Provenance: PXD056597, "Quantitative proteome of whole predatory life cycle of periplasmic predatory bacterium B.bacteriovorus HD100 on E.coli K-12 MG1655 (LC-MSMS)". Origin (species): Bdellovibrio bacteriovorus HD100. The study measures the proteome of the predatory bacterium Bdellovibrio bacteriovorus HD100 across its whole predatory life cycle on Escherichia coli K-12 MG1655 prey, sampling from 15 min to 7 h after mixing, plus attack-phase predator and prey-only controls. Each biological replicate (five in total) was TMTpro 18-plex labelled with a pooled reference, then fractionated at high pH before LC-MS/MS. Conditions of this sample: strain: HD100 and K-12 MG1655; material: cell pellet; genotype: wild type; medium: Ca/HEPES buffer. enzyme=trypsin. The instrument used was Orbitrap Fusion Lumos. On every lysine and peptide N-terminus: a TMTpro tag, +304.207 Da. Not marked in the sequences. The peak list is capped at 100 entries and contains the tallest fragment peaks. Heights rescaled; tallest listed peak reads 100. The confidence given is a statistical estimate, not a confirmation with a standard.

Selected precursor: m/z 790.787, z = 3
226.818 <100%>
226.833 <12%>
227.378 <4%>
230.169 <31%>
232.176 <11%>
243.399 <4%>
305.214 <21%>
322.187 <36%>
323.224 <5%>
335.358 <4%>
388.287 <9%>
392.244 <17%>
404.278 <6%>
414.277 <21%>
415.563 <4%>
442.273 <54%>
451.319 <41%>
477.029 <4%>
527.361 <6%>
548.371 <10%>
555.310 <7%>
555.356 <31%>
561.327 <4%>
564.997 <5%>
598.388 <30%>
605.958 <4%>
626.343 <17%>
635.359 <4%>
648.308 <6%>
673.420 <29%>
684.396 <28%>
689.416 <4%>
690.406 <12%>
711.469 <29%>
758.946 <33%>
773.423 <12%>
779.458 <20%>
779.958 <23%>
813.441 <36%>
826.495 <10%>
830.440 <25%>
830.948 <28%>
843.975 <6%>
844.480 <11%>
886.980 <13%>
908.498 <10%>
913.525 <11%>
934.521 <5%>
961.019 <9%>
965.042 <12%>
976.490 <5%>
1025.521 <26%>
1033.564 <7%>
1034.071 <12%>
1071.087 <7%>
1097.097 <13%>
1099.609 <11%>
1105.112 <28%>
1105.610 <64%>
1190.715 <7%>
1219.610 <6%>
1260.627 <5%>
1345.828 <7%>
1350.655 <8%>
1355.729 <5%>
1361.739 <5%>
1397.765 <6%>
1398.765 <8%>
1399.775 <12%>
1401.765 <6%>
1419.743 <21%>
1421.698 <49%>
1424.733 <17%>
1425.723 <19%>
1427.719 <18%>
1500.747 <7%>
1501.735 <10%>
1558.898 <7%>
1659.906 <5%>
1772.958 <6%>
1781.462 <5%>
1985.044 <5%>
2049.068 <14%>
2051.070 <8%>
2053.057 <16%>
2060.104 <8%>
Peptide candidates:
- HIEEPDKSDIFK: 99%
Mods: only the fixed ones; Elemental formula: C89[13C]21H175N19[15N]6O31; Calculated monoisotopic mass: 2369.3412 Da; Share of listed intensity explained: 40%; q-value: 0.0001; Organism: Bdellovibrio bacteriovorus; Precursor neutral mass: 2369.339 Da; Residues whose order the peaks leave open: P5-D6
What each peak is: 305.214 whole tag; 414.277 a1; 442.273 b1; 451.319 y1; 527.361 a2; 555.356 b2; 598.388 y2; 673.420 y6^2; 684.396 b3; 711.469 y3; 779.458 y8^2; 779.958 y8^2 13C; 813.441 b4; 826.495 y4; 830.440 b9^2; 830.948 b9^2 13C; 843.975 y9^2; 844.480 y9^2 13C; 886.980 b10^2; 908.498 y10^2; 913.525 y5; 965.042 y11^2; 1025.521 b6; 1345.828 y6; 1772.958 b10